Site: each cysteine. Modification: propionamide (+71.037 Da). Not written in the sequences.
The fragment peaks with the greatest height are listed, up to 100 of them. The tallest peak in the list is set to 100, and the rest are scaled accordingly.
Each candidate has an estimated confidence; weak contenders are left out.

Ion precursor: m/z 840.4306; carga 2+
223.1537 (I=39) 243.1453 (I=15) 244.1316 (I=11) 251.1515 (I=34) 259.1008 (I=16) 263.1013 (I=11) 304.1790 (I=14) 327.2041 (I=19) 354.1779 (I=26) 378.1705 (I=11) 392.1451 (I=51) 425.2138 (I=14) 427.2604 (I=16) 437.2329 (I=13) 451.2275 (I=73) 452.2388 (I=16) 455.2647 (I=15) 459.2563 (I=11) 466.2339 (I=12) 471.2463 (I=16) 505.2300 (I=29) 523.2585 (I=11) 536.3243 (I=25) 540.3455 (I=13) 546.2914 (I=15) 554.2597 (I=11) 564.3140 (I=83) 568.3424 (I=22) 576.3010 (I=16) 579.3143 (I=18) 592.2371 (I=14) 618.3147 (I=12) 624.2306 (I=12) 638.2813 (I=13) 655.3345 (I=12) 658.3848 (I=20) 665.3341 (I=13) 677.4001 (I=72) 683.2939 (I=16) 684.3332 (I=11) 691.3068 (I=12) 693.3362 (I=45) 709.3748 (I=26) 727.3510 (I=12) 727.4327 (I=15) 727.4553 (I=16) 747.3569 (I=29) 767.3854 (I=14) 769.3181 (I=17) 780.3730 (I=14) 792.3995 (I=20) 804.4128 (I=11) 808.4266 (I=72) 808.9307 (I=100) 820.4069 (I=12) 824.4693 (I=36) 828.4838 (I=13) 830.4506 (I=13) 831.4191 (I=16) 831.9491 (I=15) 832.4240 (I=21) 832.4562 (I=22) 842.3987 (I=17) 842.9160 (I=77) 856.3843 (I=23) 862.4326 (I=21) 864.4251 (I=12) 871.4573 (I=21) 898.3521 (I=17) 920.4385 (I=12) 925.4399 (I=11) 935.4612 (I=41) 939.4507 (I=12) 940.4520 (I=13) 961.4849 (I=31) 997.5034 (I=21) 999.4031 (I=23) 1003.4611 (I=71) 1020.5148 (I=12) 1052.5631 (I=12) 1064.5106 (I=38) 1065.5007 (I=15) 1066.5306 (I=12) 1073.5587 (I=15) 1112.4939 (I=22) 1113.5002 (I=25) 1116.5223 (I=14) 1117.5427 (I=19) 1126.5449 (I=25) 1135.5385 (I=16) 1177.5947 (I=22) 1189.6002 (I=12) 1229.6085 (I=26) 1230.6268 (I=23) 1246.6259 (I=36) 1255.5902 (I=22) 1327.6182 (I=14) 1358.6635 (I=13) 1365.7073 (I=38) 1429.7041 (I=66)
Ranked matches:
* HIAELIFYM[Oxidation]EELR (confident, 99%)
Elemental formula: C77H118N18O22S
Calculated mass: 1678.8389 Da
Error: +4.6 ppm
Matched intensity: 36%
Cleavages seen: 8 of 12
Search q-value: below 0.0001
Protein: Nck-associated protein 1 (NCKAP1, Q9Y2A7)
Protein positions: 404-416
Species: Homo sapiens
Precursor neutral mass: 1678.847 Da
Residues whose order the peaks leave open: H1-I2, E10-R13
Peak labels:
mz,ion
223.15,a2
251.15,b2
304.18,b3-H2O
451.23,b4
546.29,y4
564.31,b5
677.40,b6
693.34,y5
808.43,parent-CH4SO(2+)
808.93,parent-CH4SO(2+)+i
824.47,b7
831.42,parent-H2O(2+)
856.38,y6
1003.46,y7
1116.52,y8
1229.61,y9
1358.66,y10
1365.71,y11-CH4SO
1429.70,y11
Probably co-isolated: FDEILEASDGIM[Oxidation]VAR (2+), giving b2 263.10, b3 392.15, b4 505.23, b5 618.31, b6 747.36, y8 864.43, y9 935.46, y10 1064.51, y11 1177.59

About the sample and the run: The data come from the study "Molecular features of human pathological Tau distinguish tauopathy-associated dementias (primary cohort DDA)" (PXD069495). Source organism: Homo sapiens. Experimental condition: material: cerebral cortex; clinical group: chronic traumatic encephalopathy; extract: sarkosyl-insoluble fraction. Proteolysis: trypsin. The measurements were made on timsTOF Pro.